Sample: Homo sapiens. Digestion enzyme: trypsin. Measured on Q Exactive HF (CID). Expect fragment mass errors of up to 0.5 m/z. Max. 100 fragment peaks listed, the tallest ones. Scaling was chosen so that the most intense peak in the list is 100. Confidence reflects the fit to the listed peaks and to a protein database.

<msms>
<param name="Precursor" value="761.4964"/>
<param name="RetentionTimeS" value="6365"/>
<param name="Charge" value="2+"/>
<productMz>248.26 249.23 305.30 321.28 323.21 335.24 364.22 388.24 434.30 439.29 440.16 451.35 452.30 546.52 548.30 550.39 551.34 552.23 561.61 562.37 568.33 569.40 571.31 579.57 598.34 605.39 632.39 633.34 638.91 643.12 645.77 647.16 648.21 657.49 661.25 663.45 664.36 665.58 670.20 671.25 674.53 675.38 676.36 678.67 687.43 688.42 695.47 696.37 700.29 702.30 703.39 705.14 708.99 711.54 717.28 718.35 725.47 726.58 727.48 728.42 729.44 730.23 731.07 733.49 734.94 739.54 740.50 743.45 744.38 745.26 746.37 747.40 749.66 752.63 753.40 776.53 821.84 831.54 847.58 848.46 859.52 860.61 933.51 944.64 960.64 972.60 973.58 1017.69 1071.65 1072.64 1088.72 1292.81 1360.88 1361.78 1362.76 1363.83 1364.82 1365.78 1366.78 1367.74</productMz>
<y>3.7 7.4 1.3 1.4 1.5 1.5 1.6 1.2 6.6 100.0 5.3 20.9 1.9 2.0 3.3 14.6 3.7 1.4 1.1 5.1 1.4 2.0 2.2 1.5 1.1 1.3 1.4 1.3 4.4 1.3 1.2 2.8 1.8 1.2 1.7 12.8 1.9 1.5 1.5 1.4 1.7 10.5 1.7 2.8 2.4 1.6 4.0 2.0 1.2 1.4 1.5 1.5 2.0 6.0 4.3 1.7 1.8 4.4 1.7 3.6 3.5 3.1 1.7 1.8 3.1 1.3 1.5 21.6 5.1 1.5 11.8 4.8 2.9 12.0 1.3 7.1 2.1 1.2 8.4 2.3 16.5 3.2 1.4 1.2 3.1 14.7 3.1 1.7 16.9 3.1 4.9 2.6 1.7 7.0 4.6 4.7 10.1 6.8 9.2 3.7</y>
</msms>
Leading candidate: (tmtpro)-EQIALLVK(tmtpro)
ID confidence: 99%
Other possibilities: none close
Matched intensity: 37%
Backbone bonds with an ion: 7 of 7
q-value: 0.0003
Order taken from the database: none
Fragment annotation:
* 451.35 = y1
* 452.30 = y1 13C
* 550.39 = y2
* 551.34 = y2 13C
* 562.37 = b2
* 663.45 = y3
* 664.36 = y3 13C
* 675.38 = b3
* 676.36 = b3 13C
* 728.42 = b4-H2O
* 746.37 = b4
* 747.40 = b4 13C
* 752.63 = prec-H2O 2+
* 776.53 = y4
* 847.58 = y5
* 848.46 = y5 13C
* 859.52 = b5
* 860.61 = b5 13C
* 960.64 = y6
* 972.60 = b6
* 973.58 = b6 13C
* 1071.65 = b7
* 1072.64 = b7 13C
* 1088.72 = y7